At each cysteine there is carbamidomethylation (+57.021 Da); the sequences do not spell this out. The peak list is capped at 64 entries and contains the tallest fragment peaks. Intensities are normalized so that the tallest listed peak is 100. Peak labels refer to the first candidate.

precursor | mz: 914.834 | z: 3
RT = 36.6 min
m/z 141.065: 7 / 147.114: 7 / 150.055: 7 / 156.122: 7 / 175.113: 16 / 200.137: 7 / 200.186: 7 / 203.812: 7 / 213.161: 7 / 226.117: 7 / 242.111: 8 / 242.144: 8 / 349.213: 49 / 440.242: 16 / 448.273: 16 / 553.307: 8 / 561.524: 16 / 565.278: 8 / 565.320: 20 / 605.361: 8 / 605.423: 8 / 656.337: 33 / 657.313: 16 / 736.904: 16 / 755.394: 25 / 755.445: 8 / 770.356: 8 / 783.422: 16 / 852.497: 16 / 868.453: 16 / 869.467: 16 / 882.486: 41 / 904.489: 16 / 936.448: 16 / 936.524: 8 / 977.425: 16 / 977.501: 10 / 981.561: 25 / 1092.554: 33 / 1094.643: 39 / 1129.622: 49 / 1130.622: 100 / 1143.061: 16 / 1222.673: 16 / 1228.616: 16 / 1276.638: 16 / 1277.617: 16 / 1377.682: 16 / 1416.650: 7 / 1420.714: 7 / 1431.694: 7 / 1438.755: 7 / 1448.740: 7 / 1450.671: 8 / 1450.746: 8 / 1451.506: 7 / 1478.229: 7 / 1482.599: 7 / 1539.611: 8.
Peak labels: 147.11 = y1; 349.21 = y3; 448.27 = y4; 904.49 = y8; 1129.62 = y10; 1276.64 = y11; 1377.68 = y12; 1448.74 = y13; 783.42 = b7; 882.49 = b8; 981.56 = b9; 1094.64 = b10; 1431.69 = y13-NH3
Candidate peptides:
* LLPETTQVVLLSATM[+15.9949]PQDVLEVTTK: 99%
Modifications: oxidation on M15
Theoretical neutral mass: 2741.4772 Da
Matched intensity: 32%

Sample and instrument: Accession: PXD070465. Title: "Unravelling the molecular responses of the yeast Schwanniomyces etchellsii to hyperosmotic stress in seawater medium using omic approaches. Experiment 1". Experimental condition: organism: Schwanniomyces etchellsii; strain: CECT 11406; material: yeast cells. The peptides come from proteins digested with trypsin. Which instrument? TripleTOF 6600+.